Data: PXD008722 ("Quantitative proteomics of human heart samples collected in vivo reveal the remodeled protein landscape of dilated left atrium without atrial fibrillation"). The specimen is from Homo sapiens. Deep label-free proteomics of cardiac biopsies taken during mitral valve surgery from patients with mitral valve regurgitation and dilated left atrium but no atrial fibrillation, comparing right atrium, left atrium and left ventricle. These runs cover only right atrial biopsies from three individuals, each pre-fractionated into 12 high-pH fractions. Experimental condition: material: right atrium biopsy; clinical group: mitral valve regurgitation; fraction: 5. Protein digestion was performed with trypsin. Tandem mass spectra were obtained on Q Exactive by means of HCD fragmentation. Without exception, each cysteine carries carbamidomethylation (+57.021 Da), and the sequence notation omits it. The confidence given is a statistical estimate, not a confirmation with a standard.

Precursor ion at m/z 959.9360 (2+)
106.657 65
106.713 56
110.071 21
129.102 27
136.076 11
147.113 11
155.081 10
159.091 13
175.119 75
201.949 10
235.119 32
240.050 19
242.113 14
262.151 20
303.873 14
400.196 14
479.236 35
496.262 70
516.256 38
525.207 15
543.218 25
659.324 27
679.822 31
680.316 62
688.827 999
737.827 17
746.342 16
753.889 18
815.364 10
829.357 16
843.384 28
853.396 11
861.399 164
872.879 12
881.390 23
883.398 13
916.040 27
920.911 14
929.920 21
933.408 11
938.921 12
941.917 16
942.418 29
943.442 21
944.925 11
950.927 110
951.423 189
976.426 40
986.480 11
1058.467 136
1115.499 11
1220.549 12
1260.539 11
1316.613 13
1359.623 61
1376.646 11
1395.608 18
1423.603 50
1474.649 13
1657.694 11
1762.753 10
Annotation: 175.12 y1 | 262.15 y2 | 496.26 y4 | 659.32 y5 | 861.40 y6 | 976.43 y7 | 1376.65 y10 | 688.83 y10(2+) | 746.34 y11(2+) | 155.08 b2 | 242.11 b3 | 543.22 b5 | 943.44 b8 | 1058.47 b9 | 1260.54 b10 | 1423.60 b11 | 829.36 b13(2+) | 872.88 b14(2+) | 479.24 y4-NH3 | 843.38 y6-H2O | 1115.50 y8-NH3 | 1359.62 y10-NH3 | 679.82 y10-H2O(2+) | 680.32 y10-NH3(2+) | 1474.65 y11-NH3 | 737.83 y11-NH3(2+) | 525.21 b5-H2O | 1395.61 a11 | 950.93 precursor-H2O(2+) | 951.42 precursor-NH3(2+) | 235.12 int(PH) | 516.26 int(DPFR) | 881.39 int(PFRDW(+15.99)Y) | 110.07 imm H | 136.08 imm Y | 159.09 imm W
Putative IDs:
* GPSWDPFRDW(+15.99)YPHSR, 0.90
Chemical formula: C89H115N25O24
Monoisotopic mass: 1917.8547 Da
Precursor error: +1.4 ppm
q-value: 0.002
Protein: Heat shock protein beta-1 (HSPB1, P04792)
Residues: 13-27
Order not fixed by the main ion series: G1-P2, P6-R8, P12-H13